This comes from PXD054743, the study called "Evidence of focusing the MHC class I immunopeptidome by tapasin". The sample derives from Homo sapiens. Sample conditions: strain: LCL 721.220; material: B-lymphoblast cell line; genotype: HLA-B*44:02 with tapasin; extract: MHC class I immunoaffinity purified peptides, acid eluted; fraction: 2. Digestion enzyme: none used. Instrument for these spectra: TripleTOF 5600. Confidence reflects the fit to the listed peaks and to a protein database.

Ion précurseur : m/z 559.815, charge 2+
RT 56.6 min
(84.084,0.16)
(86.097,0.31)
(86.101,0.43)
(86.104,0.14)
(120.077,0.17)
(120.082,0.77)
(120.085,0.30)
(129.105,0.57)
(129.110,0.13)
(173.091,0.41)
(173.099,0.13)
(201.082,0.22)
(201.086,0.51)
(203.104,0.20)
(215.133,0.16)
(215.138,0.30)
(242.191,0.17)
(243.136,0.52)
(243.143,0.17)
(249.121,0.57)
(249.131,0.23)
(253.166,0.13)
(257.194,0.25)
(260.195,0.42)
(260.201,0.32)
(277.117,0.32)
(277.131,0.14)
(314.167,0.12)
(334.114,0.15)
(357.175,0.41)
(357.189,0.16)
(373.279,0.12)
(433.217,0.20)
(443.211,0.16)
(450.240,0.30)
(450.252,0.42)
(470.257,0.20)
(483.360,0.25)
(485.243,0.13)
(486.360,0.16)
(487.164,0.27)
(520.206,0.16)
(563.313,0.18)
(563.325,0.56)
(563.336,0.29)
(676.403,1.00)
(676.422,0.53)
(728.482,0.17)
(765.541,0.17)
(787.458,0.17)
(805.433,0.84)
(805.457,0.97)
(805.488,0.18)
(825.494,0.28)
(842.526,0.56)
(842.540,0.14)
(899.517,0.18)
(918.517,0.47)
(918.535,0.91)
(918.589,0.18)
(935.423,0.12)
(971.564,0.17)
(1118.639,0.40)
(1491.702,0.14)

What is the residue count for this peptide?
It has 9 residues.

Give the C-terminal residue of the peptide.
F, that is, phenylalanine.

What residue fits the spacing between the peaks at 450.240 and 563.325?
Observed difference: 113.085. Matching residue: leucine or isoleucine (L/I). Residue mass: 113.084.

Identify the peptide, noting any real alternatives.
AELELLRQF, 95%

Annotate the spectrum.
  805.457 y6
  918.535 y7
  120.082 imm. F
  563.325 y4
  676.422 y5
  201.086 b2
  173.091 a2
  277.117 y2-NH3
  86.097 imm. L/I
  450.240 y3
  825.494 b7
  433.217 y3-NH3
  787.458 y6-H2O
  443.211 b4
  314.167 b3

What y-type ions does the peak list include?
y3, y4, y5, y6 and y7.

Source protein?
DNA polymerase delta subunit 4 (POLD4, Q9HCU8), residues 44 to 52.